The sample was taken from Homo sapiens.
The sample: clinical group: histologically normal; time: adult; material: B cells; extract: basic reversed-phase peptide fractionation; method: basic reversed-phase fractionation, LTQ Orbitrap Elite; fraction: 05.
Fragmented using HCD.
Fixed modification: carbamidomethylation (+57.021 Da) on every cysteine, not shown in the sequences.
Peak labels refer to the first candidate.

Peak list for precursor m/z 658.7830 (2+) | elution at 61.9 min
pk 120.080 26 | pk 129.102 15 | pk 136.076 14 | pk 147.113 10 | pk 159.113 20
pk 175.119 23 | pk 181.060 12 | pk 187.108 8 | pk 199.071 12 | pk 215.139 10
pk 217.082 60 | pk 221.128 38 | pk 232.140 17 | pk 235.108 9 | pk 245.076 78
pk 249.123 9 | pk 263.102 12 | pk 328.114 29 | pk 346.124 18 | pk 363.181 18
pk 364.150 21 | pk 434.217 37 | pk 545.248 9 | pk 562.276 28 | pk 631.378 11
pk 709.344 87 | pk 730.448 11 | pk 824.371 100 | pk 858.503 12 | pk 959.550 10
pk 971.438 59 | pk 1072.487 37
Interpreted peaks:
mz,ion
175.119,y1 +R
232.140,y2 +G
363.181,y3 +M
434.217,y4 +A
562.276,y5 +Q
709.344,y6 +F
824.371,y7 +D
971.438,y8 +F
1072.487,y9 +T
245.076,b2 +DE
346.124,b3 +T
545.248,y5-NH3
328.114,b3-H2O
217.082,a2
221.128,internal TF-CO
235.108,internal FD-CO
249.123,internal TF
263.102,internal FD
364.150,internal TFD
120.080,F immonium
Putative peptide: DETFDFQAMGR
Chance of being right: 0.99
Modified residues: none; Monoisotopic mass: 1315.5503 Da; Precursor mass error: +0.9 ppm; Protein match: Cytoplasmic dynein 1 heavy chain 1 (DYNC1H1, Q14204); Location: 1933-1943; Organism: Homo sapiens; Precursor neutral mass: 1315.551 Da